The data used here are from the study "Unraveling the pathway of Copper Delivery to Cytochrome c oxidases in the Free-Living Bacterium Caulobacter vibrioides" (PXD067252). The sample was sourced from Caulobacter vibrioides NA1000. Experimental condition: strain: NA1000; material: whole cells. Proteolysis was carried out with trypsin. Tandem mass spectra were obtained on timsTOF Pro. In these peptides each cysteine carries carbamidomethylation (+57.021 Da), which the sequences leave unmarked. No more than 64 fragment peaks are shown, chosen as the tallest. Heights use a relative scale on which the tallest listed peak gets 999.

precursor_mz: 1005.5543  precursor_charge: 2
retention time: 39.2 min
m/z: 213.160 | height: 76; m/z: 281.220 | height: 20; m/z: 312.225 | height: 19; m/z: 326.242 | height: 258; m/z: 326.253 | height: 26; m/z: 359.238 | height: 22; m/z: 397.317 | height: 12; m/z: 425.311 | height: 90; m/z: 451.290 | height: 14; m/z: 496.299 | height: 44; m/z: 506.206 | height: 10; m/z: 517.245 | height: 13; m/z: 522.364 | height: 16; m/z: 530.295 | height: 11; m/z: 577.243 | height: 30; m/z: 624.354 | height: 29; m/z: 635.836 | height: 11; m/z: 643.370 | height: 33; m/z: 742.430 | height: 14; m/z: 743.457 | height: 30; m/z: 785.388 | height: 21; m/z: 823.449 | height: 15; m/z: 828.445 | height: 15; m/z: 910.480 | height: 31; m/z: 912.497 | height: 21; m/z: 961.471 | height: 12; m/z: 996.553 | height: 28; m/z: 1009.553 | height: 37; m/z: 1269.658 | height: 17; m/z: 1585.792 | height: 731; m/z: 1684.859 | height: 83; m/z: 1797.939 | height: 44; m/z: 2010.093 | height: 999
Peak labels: 359.238 (y3), 496.299 (y4), 624.354 (y5), 823.449 (y7), 910.480 (y8), 1009.553 (y9), 1585.792 (y15), 1684.859 (y16), 1797.939 (y17), 213.160 (b2), 326.242 (b3), 425.311 (b4), 522.364 (b5), 912.497 (b9-H2O), 397.317 (a4), 996.553 (precursor-H2O 2+), 2010.093 (precursor), 506.206 (internal-PGYGM), 577.243 (internal-PGYGMA)
Peptide call: VIIVPGYGMAVSQAQHALR
Posterior probability: 99%
Mods: none
Molecular formula: C90H148N26O24S
Monoisotopic mass: 2009.0881 Da
Precursor mass error: +3.0 ppm
Intensity explained: 91%
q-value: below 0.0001
From protein: NAD(P) transhydrogenase subunit beta (CCNA_03412, A0A0H3CEU9)
Position in protein: 319-337
Neutral mass: 2009.094 Da